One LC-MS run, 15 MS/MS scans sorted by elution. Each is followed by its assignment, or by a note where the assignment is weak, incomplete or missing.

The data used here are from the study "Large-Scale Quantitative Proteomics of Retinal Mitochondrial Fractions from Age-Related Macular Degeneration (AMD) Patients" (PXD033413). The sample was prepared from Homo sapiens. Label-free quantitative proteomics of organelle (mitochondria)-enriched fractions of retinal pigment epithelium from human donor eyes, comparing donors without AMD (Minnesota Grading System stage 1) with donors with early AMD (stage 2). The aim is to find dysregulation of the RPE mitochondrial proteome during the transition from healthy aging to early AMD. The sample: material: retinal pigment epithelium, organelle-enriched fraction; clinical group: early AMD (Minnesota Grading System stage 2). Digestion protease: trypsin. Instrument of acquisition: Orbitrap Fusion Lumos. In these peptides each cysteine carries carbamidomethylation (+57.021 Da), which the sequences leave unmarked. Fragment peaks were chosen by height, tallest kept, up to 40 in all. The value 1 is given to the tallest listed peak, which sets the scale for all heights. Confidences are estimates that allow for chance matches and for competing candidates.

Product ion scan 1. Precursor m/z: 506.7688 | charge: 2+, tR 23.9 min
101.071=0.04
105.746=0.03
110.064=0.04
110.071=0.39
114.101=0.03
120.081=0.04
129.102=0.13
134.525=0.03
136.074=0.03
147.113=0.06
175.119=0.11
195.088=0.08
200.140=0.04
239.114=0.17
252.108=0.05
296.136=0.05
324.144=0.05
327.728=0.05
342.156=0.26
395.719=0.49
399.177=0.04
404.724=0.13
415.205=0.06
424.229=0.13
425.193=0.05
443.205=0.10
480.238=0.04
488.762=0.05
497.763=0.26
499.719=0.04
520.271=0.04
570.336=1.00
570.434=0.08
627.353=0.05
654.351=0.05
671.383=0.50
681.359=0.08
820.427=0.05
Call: FGHTPVQAR [0.99]
Calculated monoisotopic mass: 1011.5250 Da
Share of listed intensity explained: 79%
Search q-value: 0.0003
Fragment annotation: 101.071 is imm(Q), 110.071 is imm(H), 120.081 is imm(F), 175.119 is y1, 195.088 is internal GH, 239.114 is internal HT, 296.136 is internal GHT, 324.144 is b3-H2O, 342.156 is b3, 395.719 is y7-H2O^2+, 404.724 is y7^2+, 424.229 is y8-H2O^2+, 425.193 is b4-H2O, 443.205 is b4, 497.763 is precursor-H2O^2+, 570.336 is y5, 654.351 is y6-NH3, 671.383 is y6

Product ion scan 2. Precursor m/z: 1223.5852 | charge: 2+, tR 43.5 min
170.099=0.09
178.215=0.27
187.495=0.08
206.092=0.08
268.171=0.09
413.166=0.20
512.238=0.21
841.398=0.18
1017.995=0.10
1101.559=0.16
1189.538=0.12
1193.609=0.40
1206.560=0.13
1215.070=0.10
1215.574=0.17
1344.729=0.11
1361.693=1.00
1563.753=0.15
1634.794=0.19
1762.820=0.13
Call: DEPAVATGAASDPAPPGRPQEMGPK [0.90]
Calculated monoisotopic mass: 2445.1594 Da
Share of listed intensity explained: 68%
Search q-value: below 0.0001
Fragment annotation: 413.166 is b4, 512.238 is b5, 1101.559 is y23^2+, 1193.609 is y11, 1215.070 is precursor-NH3^2+, 1215.574 is precursor-NH3^2+ iso1, 1361.693 is y13, 1563.753 is y15, 1634.794 is y16, 1762.820 is y18

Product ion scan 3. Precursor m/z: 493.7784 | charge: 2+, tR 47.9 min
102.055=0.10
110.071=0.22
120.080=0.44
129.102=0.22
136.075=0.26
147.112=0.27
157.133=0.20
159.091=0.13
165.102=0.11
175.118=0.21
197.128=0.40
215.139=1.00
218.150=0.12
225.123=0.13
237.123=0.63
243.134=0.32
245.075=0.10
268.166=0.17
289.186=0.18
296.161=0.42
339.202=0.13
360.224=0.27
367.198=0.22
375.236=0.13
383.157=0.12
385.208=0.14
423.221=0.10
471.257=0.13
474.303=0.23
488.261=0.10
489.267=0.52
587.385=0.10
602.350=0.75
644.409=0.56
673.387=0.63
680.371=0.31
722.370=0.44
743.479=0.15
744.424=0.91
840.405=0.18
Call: ELAALEAAAK [0.99]
Calculated monoisotopic mass: 985.5444 Da
Share of listed intensity explained: 54%
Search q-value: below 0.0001
Fragment annotation: 102.055 is a1, 129.102 is y1-H2O, 147.112 is y1, 215.139 is a2, 218.150 is y2, 225.123 is b2-H2O, 243.134 is b2, 289.186 is y3, 296.161 is b3-H2O, 360.224 is y4, 367.198 is b4-H2O, 385.208 is b4, 471.257 is y5-H2O, 489.267 is y5, 602.350 is y6, 673.387 is y7, 744.424 is y8
Apparently also in the isolation window: EDVGLVVTR/2 at m/z 494.28, with 175.118 is y1, 245.075 is b2, 375.236 is y3, 474.303 is y4, 587.385 is y5, 644.409 is y6, 743.479 is y7

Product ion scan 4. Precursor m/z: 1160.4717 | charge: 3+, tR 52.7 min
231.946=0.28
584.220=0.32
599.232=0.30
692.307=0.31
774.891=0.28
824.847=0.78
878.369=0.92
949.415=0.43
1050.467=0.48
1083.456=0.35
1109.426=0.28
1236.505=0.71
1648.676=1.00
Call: ENPGGQEDVAEAESTGEMPGEEGETAGEGETEEK [0.60]
Fragment annotation: 599.232 is internal PGEEGE, 692.307 is y6, 824.847 is y16^2+, 878.369 is y8, 949.415 is y9, 1050.467 is y10, 1109.426 is b11-NH3, 1236.505 is y12, 1648.676 is y16

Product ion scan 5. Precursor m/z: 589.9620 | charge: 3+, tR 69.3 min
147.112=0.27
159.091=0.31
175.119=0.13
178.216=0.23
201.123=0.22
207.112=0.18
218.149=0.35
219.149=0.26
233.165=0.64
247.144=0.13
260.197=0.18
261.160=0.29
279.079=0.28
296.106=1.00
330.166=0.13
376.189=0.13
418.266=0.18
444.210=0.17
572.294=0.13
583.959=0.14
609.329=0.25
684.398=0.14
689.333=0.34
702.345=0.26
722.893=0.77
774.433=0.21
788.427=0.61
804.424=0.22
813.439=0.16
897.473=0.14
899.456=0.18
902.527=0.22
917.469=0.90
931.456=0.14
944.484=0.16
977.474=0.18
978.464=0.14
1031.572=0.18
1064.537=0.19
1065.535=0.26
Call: CYGGLWEKDQLSIAK [0.99]
Calculated monoisotopic mass: 1766.8662 Da
Share of listed intensity explained: 41%
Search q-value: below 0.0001
Fragment annotation: 147.112 is y1, 159.091 is imm(W), 201.123 is y2-NH3, 218.149 is y2, 296.106 is a2, 418.266 is y4, 444.210 is internal DQLS, 583.959 is precursor-H2O^3+, 609.329 is y10^2+, 722.893 is y13^2+, 774.433 is y7, 804.424 is y14^2+, 902.527 is y8, 1031.572 is y9

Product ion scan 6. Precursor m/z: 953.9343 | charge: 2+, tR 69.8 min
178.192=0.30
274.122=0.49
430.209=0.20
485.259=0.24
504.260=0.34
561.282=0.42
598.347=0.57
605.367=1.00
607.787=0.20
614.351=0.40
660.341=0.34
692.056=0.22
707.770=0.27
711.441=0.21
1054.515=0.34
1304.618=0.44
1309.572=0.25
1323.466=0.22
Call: LCNSQSYYNGDPFITK [0.90]
Calculated monoisotopic mass: 1905.8567 Da
Share of listed intensity explained: 35%
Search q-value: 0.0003
Fragment annotation: 274.122 is b2, 605.367 is y5, 1054.515 is y9, 1304.618 is y11

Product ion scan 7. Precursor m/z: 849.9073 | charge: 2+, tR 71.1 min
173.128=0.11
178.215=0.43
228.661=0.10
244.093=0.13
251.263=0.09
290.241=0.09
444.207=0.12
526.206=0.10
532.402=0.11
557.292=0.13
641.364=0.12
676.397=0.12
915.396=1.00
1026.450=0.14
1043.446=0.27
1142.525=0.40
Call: SLENIVQPPGEMNDR [0.90]
Calculated monoisotopic mass: 1697.8043 Da
Share of listed intensity explained: 62%
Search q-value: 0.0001
Fragment annotation: 173.128 is a2, 244.093 is internal EN, 444.207 is b4, 557.292 is b5, 915.396 is y8, 1043.446 is y9, 1142.525 is y10

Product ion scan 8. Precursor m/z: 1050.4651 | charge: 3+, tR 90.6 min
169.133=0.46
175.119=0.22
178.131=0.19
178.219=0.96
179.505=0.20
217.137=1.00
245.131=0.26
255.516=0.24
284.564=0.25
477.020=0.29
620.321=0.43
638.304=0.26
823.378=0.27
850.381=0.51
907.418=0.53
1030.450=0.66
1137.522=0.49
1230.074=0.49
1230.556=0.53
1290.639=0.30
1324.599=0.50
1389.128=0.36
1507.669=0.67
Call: IMEEGMGQTISCPAHGCDILVDDNTVMR [0.90]
Calculated monoisotopic mass: 3148.3756 Da
Share of listed intensity explained: 50%
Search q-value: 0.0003
Fragment annotation: 175.119 is y1, 217.137 is a2, 245.131 is b2, 620.321 is y5, 850.381 is y7, 1030.450 is y18^2+, 1137.522 is y20^2+, 1230.074 is y22^2+, 1290.639 is y11, 1507.669 is y13

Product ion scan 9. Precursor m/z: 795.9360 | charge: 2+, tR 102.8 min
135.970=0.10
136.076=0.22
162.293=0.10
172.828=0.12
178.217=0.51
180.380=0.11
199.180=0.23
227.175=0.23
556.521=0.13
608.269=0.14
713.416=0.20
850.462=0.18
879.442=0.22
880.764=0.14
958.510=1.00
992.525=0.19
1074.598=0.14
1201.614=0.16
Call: LLYSGVPFLGPYHK [0.60]
Fragment annotation: 136.076 is imm(Y), 199.180 is a2, 227.175 is b2, 958.510 is y8, 1201.614 is y11

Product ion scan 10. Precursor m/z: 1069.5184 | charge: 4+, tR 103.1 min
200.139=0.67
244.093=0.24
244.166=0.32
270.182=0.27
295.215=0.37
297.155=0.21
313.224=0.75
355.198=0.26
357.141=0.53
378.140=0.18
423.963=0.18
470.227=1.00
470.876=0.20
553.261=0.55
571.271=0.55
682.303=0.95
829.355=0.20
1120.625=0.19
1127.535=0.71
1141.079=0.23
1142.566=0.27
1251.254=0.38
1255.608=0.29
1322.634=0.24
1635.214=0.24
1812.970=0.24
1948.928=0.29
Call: AKIPDPSAVKPEDWDESEPAQIEDSSVVKPAGWLDDEPK [0.60]
Fragment annotation: 200.139 is b2, 244.166 is y2, 295.215 is b3-H2O, 297.155 is internal PAQ, 313.224 is b3, 355.198 is b7^2+, 470.227 is y4-H2O, 1127.535 is y10, 1141.079 is y21^2+

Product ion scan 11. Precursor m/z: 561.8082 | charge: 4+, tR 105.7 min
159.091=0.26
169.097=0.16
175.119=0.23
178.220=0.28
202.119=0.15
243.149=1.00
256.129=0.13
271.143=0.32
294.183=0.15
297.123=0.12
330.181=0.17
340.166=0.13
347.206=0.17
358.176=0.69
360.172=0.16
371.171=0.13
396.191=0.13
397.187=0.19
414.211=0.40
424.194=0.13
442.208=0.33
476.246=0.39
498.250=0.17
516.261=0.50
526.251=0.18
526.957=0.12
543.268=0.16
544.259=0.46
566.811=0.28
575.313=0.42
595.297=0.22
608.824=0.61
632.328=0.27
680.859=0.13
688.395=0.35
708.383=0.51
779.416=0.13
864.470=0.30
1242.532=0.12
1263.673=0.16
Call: DNKSPLHLVQMPPVIVETAR [0.90]
Calculated monoisotopic mass: 2243.2096 Da
Share of listed intensity explained: 32%
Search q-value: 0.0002
Fragment annotation: 175.119 is y1, 294.183 is internal PPV, 330.181 is a3, 340.166 is b3-H2O, 347.206 is y3, 358.176 is b3, 476.246 is y4, 566.811 is b10^2+, 575.313 is y5, 632.328 is b11^2+, 680.859 is b12^2+, 688.395 is y6, 1263.673 is b11

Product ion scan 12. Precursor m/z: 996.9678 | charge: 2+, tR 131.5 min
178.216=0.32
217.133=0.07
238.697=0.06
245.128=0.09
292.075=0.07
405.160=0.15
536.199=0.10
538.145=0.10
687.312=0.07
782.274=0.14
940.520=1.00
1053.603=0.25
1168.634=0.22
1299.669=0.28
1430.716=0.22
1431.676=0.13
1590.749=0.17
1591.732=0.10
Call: GTPFCMMDLPAQEIINR [0.90]
Calculated monoisotopic mass: 1991.9267 Da
Share of listed intensity explained: 75%
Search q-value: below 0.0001
Fragment annotation: 217.133 is internal PF-CO, 245.128 is internal PF, 405.160 is internal PFC, 536.199 is internal PFCM, 538.145 is internal CMMD, 940.520 is y8, 1053.603 is y9, 1168.634 is y10, 1299.669 is y11, 1430.716 is y12, 1590.749 is y13

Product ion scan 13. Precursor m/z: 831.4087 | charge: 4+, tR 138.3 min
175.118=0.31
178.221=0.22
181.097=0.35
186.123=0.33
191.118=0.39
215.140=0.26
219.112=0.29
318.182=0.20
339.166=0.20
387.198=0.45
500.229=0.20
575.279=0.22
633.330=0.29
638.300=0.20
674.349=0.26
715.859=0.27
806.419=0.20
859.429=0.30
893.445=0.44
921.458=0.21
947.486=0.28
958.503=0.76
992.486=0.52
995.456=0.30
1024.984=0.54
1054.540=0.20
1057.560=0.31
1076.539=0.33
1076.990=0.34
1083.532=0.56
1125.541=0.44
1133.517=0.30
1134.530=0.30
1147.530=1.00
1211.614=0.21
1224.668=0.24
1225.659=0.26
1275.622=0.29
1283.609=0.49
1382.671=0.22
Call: AFVEQVANVVLYSSDYYVKPVAM[+15.9949]EEAQEK [0.90]
Calculated monoisotopic mass: 3321.6115 Da
Share of listed intensity explained: 41%
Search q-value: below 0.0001
Fragment annotation: 191.118 is a2, 219.112 is b2, 318.182 is b3, 575.279 is b5, 674.349 is b6, 859.429 is b8, 958.503 is b9, 995.456 is y17^2+, 1057.560 is b10, 1076.990 is y18^2+, 1083.532 is y10-CH4SO, 1133.517 is y19^2+, 1147.530 is y10, 1275.622 is y11

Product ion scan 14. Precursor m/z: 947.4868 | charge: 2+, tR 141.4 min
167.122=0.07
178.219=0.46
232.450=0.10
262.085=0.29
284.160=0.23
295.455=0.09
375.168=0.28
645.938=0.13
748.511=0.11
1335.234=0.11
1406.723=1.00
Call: TCLIPLFVLCNYQPR [0.60]
Fragment annotation: 262.085 is b2, 375.168 is b3, 1406.723 is y11

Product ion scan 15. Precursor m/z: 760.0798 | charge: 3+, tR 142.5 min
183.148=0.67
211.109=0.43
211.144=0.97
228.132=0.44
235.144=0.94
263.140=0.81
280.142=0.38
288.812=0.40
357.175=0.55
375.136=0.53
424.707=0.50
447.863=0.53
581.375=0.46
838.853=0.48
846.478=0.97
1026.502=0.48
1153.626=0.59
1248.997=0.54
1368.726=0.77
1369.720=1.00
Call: LNEMVPLISQACDLLLAHLK [0.90]
Calculated monoisotopic mass: 2277.2225 Da
Share of listed intensity explained: 42%
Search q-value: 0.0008
Fragment annotation: 211.109 is b2-NH3, 228.132 is b2, 357.175 is b3, 581.375 is y5, 846.478 is y15^2+, 1153.626 is y10, 1368.726 is y12, 1369.720 is y12 iso1